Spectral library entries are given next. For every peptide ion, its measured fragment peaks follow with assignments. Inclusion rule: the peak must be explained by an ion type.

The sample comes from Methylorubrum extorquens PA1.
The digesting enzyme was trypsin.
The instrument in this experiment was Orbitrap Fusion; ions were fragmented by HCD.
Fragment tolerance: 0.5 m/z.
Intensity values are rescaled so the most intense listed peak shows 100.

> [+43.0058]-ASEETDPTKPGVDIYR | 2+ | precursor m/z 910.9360
m/z 175.16 I 7 = y1,
m/z 313.15 I 6 = b3-18,
m/z 331.15 I 4 = b3,
m/z 338.18 I 3 = y2,
m/z 451.30 I 17 = y3,
m/z 452.28 I 5 = y3 13C,
m/z 460.18 I 6 = b4,
m/z 544.19 I 4 = b5-17,
m/z 561.27 I 3 = b5,
m/z 573.21 I 20 = y10^2+,
m/z 630.89 I 4 = y11^2+,
m/z 681.72 I 8 = y12^2+,
m/z 722.43 I 3 = y6,
m/z 819.48 I 48 = y7,
m/z 902.78 I 100 = prec-17^2+,
m/z 947.66 I 4 = y8,
m/z 948.70 I 3 = y8 13C,
m/z 1048.63 I 3 = y9,
m/z 1145.71 I 26 = y10
Confidence in the match: highly likely